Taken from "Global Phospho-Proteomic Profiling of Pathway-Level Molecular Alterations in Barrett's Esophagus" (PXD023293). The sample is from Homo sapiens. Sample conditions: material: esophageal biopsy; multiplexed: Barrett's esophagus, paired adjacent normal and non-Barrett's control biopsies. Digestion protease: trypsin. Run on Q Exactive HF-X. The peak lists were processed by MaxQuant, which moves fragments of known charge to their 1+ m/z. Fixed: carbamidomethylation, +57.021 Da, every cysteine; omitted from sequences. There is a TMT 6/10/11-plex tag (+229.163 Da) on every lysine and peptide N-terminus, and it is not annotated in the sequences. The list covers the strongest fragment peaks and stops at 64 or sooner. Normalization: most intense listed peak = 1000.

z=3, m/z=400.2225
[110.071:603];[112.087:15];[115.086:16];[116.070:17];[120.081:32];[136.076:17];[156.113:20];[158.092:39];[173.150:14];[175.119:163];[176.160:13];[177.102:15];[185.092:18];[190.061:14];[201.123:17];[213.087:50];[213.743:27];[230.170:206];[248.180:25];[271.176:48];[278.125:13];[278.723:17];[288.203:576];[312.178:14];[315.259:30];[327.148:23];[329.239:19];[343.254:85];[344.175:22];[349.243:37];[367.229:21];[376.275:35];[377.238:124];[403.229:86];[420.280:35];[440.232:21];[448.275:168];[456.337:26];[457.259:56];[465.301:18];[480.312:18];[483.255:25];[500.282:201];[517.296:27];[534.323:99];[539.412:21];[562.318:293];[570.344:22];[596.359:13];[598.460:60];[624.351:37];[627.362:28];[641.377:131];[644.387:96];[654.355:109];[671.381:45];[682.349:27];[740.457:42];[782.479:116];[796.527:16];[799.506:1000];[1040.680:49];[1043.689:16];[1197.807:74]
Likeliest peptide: FANHPDLR
Match confidence: 0.99
Chemical formula: C51[13C]4H84N15[15N]O14; Precursor mass error: -0.1 ppm; Explained intensity: 53%; Backbone bonds with an ion: 7 of 7; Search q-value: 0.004; Protein: NADH dehydrogenase [ubiquinone] iron-sulfur protein 3, mitochondrial (NDUFS3, O75489); Protein positions: 178-185; Protein's organism: Homo sapiens; Termini: one end was not made by the enzyme; Residues the ladder does not order: none
Fragment ions:
175.119: y1
288.203: y2
403.229: y3
500.282: y4
377.238: b1
448.275: b2
562.318: b3
158.092: y1-NH3
271.176: y2-NH3
483.255: y4-NH3
682.349: b4-NH3
349.243: a1
420.280: a2
534.323: a3
185.092: internal PD-CO
213.087: internal PD
110.071: imm H
112.087: imm R-NH3
120.081: imm F
230.170: tag ion